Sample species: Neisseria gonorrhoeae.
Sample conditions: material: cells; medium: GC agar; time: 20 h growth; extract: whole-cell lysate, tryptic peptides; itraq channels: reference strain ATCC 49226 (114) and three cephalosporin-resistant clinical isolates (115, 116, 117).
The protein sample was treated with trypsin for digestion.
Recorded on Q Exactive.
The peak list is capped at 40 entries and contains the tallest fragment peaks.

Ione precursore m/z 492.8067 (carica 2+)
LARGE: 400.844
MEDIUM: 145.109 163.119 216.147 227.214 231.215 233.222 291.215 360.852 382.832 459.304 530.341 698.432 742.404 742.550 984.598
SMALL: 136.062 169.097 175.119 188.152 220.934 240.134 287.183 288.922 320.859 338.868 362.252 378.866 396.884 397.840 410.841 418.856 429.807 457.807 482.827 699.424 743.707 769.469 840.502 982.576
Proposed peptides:
1) (+144.10)-AAPAAPAK(+144.10), probability 99%
Calculated monoisotopic mass: 983.6008 Da
Precursor mass error: -1.9 ppm
Source protein: Type IV pilus biogenesis and competence protein PilQ (pilQ, P35819)
Location: 141-148
Species: Neisseria gonorrhoeae
Order not shown by the fragments: P3-A4
Labelled peaks:
459.30,y3
291.22,y1
698.43,y6
216.15,b1
530.34,y4
145.11,whole tag
287.18,b2
188.15,a1
362.25,y2
240.13,int APA
769.47,y7